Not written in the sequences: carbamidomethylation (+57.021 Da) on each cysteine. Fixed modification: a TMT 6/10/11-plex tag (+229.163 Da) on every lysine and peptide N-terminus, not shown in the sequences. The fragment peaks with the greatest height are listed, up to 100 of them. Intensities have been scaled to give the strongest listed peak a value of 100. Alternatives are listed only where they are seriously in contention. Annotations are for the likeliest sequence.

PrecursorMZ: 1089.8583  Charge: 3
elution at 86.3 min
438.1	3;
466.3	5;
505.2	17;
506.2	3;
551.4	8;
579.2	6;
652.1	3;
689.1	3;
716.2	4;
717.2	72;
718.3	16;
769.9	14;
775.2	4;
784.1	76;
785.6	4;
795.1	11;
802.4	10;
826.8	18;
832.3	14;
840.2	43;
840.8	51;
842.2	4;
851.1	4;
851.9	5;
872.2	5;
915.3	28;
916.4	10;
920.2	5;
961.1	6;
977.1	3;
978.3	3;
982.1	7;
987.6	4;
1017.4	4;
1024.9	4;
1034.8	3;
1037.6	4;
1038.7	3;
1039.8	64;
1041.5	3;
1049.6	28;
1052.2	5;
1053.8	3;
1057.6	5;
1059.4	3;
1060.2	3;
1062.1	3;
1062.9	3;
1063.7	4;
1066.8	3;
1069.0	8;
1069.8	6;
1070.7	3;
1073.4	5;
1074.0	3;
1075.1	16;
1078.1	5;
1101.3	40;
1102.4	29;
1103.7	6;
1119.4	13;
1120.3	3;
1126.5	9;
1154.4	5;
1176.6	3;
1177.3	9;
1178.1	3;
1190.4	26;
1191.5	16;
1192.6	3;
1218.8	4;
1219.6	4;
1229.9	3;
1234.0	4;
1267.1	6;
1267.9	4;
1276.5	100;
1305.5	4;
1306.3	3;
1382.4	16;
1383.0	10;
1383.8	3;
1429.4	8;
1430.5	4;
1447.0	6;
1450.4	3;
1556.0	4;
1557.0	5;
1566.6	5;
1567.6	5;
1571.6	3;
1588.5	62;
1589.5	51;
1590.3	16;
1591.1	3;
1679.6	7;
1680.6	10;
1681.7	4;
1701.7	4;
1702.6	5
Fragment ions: {"505.2": "y2", "506.2": "y2 isotope", "689.1": "b4", "717.2": "y4", "718.3": "y4 isotope", "784.1": "b11^2", "795.1": "y12^2", "802.4": "b5", "832.3": "y5", "840.8": "b12^2", "915.3": "b6", "916.4": "b6 isotope", "1039.8": "b15^2", "1075.1": "b16^2", "1101.3": "b7", "1119.4": "y8", "1120.3": "y8 isotope", "1177.3": "y18^2", "1190.4": "y9", "1191.5": "y9 isotope", "1276.5": "b20^2", "1305.5": "y10", "1306.3": "y10 isotope", "1383.0": "y22^2", "1429.4": "b10", "1430.5": "b10 isotope", "1566.6": "b11", "1567.6": "b11 isotope", "1571.6": "y12-NH3", "1588.5": "y12", "1589.5": "y12 isotope", "1701.7": "y13", "1702.6": "y13 isotope"}
Peptide: NCGQILWPCAHLPWDAGTEDPDEK
Estimated probability: 99%
Close rivals: -
Molecular formula: C138[13C]8H217N35[15N]2O44S2
Theoretical neutral mass: 3266.5531 Da
Mass error: +0.0 ppm
Matched intensity: 64%
Bonds covered: 14 of 23
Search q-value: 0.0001
Source protein: Protein dispatched homolog 2 (Disp2, Q8CIP5)
Location: 1074-1097

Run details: The sample was prepared from Mus musculus. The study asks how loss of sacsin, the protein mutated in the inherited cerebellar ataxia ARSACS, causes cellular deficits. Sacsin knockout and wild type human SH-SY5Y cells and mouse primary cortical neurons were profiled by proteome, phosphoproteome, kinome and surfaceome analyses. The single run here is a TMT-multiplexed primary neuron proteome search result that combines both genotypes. The protease used was trypsin. For these spectra the fragmentation method was CID. The fragment scans are low resolution (about ±0.5 m/z).